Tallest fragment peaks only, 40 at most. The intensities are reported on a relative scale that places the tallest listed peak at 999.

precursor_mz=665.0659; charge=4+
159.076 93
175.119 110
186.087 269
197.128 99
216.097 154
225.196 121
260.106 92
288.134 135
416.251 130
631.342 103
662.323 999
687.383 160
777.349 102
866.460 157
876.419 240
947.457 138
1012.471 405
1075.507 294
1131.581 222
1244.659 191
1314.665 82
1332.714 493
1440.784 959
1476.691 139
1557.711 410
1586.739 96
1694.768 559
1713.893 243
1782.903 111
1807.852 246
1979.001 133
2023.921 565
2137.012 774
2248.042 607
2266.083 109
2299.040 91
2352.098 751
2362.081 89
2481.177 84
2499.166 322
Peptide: GTFSQLSELHC[Carbamidomethyl]DK[Formyl]LHVDPENFR
Conf.: medium
Precursor neutral mass: 2656.234 Da
Marked peaks:
- 159.076: b(2)
- 175.119: y(1)
- 216.097: int. SQ
- 288.134: b(3)-H2O
- 662.323: y(5)
- 777.349: y(6)
- 876.419: y(7)
- 1012.471: y(16)^2
- 1557.711: y(12)
- 1694.768: y(13)
- 1807.852: y(14)
- 2023.921: y(16)
- 2137.012: y(17)
- 2248.042: y(18)-NH3
- 2352.098: y(19)
- 2481.177: y(20)-H2O
- 2499.166: y(20)

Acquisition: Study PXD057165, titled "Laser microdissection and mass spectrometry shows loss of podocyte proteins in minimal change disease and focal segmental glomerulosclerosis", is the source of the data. Sample source (organism): Homo sapiens. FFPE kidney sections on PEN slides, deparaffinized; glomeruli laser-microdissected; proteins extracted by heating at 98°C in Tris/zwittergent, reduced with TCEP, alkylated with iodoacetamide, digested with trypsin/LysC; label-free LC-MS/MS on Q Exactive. Experimental condition: material: kidney glomeruli (laser-microdissected, FFPE biopsy); clinical group: membranous nephropathy. Digestion of the proteins employed trypsin. Recorded on Q Exactive.